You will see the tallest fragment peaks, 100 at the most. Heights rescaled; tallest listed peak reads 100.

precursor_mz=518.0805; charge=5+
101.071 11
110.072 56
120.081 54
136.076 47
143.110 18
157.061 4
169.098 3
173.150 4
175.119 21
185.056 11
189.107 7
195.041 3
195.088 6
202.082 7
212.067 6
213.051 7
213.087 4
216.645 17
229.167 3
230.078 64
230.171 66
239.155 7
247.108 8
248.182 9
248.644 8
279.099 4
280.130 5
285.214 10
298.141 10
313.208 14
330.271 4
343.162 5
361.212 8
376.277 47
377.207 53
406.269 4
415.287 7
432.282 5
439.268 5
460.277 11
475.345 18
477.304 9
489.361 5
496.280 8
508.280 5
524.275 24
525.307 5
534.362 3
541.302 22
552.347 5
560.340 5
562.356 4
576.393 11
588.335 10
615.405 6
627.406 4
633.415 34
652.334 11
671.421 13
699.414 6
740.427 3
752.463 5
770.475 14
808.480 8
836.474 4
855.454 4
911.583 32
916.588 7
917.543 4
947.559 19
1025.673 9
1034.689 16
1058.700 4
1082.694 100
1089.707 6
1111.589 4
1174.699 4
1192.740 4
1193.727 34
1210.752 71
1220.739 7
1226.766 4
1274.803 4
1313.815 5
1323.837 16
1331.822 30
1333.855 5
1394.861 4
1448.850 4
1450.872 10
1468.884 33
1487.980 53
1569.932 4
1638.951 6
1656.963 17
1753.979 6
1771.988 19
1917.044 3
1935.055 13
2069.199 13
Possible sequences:
* [TMT6plex]-M[Oxidation]FQYDSTHGK[TMT6plex]FHGTVK[TMT6plex] [0.99]
PTMs: a TMT 6/10/11-plex tag on the N-terminus, oxidation on M1, a TMT 6/10/11-plex tag on K10 and a TMT 6/10/11-plex tag on K16; Elemental formula: C109[13C]12H183N26[15N]3O31S; Calculated mass: 2585.3669 Da; Explained intensity: 45%; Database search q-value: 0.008; Source protein: Glyceraldehyde-3-phosphate dehydrogenase (GAPDH, P04406); Protein's organism: Homo sapiens; Neutral mass: 2585.366 Da; Cleavage: one end was not made by the enzyme
What each peak is: 101.071 = Q immonium, 110.072 = H immonium, 120.081 = F immonium, 136.076 = Y immonium, 230.171 = whole tag, 376.277 = y1, 377.207 = b1, 460.277 = b2-CH4SO, 475.345 = y2, 496.280 = a2, 524.275 = b2, 552.347 = internal-HGK[TMT6plex], 562.356 = internal-GK[TMT6plex]F, 576.393 = y3, 588.335 = b3-CH4SO, 615.405 = y4-H2O, 633.415 = y4, 652.334 = b3, 699.414 = internal-HGK[TMT6plex]F, 752.463 = y5-H2O, 770.475 = y5, 917.543 = y6, 1274.803 = y7, 1313.815 = y8-H2O, 1331.822 = y8, 1450.872 = y9-H2O, 1468.884 = y9, 1569.932 = y10, 1638.951 = y11-H2O, 1656.963 = y11, 1753.979 = y12-H2O, 1771.988 = y12, 1917.044 = y13-H2O, 1935.055 = y13

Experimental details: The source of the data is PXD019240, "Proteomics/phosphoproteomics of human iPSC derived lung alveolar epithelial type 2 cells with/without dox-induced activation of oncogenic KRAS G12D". The sample was taken from Homo sapiens. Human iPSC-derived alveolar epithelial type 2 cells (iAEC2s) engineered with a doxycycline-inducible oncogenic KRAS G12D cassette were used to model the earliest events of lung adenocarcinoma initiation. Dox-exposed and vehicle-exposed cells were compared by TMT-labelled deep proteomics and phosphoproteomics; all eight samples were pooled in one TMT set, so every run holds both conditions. Protein cleavage by trypsin. For these measurements the instrument was Q Exactive HF-X. Note that fragments of known charge are reported as if singly charged.